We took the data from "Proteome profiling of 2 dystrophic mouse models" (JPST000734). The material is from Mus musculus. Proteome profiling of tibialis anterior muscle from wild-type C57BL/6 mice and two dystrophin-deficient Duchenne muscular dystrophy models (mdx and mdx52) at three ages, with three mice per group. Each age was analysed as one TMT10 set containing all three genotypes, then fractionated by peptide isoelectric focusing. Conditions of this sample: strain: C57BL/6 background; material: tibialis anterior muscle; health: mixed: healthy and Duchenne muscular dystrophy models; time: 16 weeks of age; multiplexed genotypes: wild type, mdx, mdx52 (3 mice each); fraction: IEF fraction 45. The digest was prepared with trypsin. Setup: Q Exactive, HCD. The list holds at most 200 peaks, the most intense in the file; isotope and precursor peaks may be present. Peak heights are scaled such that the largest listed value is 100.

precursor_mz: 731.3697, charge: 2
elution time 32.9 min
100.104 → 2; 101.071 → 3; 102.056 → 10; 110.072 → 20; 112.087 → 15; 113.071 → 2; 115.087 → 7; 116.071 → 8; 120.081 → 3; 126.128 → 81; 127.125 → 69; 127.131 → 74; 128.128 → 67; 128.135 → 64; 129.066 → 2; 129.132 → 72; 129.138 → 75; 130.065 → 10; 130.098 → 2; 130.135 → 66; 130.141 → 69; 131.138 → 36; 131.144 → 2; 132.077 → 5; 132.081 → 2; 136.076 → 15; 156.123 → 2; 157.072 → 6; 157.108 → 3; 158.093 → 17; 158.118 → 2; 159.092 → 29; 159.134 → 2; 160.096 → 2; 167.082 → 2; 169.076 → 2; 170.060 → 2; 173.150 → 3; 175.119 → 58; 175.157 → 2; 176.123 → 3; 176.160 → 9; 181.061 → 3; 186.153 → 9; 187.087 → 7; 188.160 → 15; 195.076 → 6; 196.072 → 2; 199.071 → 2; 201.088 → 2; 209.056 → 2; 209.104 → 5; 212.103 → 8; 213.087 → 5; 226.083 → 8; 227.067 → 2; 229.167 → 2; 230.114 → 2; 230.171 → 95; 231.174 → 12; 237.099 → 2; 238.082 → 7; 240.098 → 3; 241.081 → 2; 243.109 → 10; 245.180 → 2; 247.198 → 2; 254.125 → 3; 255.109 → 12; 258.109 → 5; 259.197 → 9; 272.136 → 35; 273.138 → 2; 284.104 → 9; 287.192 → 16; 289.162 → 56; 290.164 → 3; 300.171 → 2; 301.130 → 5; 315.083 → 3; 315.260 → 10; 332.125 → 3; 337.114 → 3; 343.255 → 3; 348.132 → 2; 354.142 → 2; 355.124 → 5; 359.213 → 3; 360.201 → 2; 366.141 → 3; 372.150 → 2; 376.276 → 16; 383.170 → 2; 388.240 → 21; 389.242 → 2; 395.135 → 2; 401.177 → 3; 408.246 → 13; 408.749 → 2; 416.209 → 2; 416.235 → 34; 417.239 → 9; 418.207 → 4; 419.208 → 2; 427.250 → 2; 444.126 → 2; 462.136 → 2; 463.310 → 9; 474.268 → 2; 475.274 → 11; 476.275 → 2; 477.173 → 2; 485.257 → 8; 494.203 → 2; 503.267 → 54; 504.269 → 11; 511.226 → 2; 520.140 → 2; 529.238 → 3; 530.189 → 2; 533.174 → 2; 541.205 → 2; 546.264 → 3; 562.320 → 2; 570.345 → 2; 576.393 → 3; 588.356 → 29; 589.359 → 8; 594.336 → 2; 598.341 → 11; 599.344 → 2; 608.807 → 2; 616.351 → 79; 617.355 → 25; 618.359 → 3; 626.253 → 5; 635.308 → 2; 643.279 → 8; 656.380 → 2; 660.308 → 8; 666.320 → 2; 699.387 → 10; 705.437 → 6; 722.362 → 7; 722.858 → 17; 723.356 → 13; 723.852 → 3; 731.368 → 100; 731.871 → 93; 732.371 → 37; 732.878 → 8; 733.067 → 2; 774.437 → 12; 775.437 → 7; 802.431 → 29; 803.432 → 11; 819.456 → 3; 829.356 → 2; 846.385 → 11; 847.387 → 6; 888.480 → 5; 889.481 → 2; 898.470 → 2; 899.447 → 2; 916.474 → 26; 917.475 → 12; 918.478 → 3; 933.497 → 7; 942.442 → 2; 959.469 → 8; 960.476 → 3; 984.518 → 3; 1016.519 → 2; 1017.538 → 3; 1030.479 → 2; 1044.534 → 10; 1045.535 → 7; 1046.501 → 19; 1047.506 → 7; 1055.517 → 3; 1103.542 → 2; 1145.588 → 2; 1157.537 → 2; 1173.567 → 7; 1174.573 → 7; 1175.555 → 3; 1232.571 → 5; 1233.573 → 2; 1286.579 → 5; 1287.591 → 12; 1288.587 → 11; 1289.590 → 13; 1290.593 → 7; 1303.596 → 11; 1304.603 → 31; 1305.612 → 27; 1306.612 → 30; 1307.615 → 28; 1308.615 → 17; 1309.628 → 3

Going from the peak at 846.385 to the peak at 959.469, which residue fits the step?
The spacing of 113.084 matches leucine or isoleucine (L/I), whose residue mass is 113.084.

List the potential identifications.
{"(+229.16)-GESLWNQENR": "99%"}

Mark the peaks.
| m/z | ion |
|---|---|
| 175.119 | y1 |
| 289.162 | y2 |
| 418.207 | y3 |
| 546.264 | y4 |
| 660.308 | y5 |
| 846.385 | y6 |
| 959.469 | y7 |
| 1046.501 | y8 |
| 1175.555 | y9 |
| 287.192 | b1 |
| 416.235 | b2 |
| 503.267 | b3 |
| 616.351 | b4 |
| 802.431 | b5 |
| 916.474 | b6 |
| 1044.534 | b7 |
| 1173.567 | b8 |
| 157.108 | y1-H2O |
| 158.093 | y1-NH3 |
| 272.136 | y2-NH3 |
| 401.177 | y3-NH3 |
| 529.238 | y4-NH3 |
| 643.279 | y5-NH3 |
| 829.356 | y6-NH3 |
| 942.442 | y7-NH3 |
| 1157.537 | y9-H2O |
| 485.257 | b3-H2O |
| 598.341 | b4-H2O |
| 898.470 | b6-H2O |
| 899.447 | b6-NH3 |
| 259.197 | a1 |
| 388.240 | a2 |
| 475.274 | a3 |
| 588.356 | a4 |
| 774.437 | a5 |
| 888.480 | a6 |
| 1145.588 | a8 |
| 722.362 | p-H2O²⁺ |
| 722.858 | p-NH3²⁺ |
| 731.368 | p²⁺ |
| 230.114 | int(QE-CO) |
| 240.098 | int(QE-H2O) |
| 243.109 | int(NQ) |
| 258.109 | int(QE) |
| 300.171 | int(LW) |
| 301.130 | int(WN) |
| 354.142 | int(NQE-H2O) |
| 372.150 | int(NQE) |
| 101.071 | immonium Q |
| 102.056 | immonium E |
| 112.087 | immonium R-NH3 |
| 159.092 | immonium W |
| 230.171 | intact tag |
| 126.128 | reporter |
| 127.125 | reporter |
| 127.131 | reporter |
| 128.128 | reporter |
| 128.135 | reporter |
| 129.132 | reporter |
| 129.138 | reporter |
| 130.135 | reporter |
| 130.141 | reporter |
| 131.138 | reporter |
| 131.144 | reporter |
| 160.096 | immonium W M+1 |
| 176.123 | y1 M+1 |
| 231.174 | intact tag M+1 |
| 273.138 | y2-NH3 M+1 |
| 290.164 | y2 M+1 |
| 389.242 | a2 M+1 |
| 417.239 | b2 M+1 |
| 419.208 | y3 M+1 |
| 476.275 | a3 M+1 |
| 504.269 | b3 M+1 |
| 589.359 | a4 M+1 |
| 599.344 | b4-H2O M+1 |
| 617.355 | b4 M+1 |
| 618.359 | b4 M+2 |
| 723.356 | p-NH3²⁺ M+1 |
| 723.852 | p-NH3²⁺ M+2 |
| 731.871 | p²⁺ M+1 |
| 732.371 | p²⁺ M+2 |
| 732.878 | p²⁺ M+3 |
| 775.437 | a5 M+1 |
| 803.432 | b5 M+1 |
| 847.387 | y6 M+1 |
| 889.481 | a6 M+1 |
| 917.475 | b6 M+1 |
| 918.478 | b6 M+2 |
| 960.476 | y7 M+1 |
| 1045.535 | b7 M+1 |
| 1047.506 | y8 M+1 |
| 1174.573 | b8 M+1 |

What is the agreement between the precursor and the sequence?
Using the theoretical m/z of 731.3678, one obtains an error of +2.6 ppm.

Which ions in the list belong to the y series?
y1, y2, y3, y4, y5, y6, y7, y8 and y9.

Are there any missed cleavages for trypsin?
Missed sites: 0.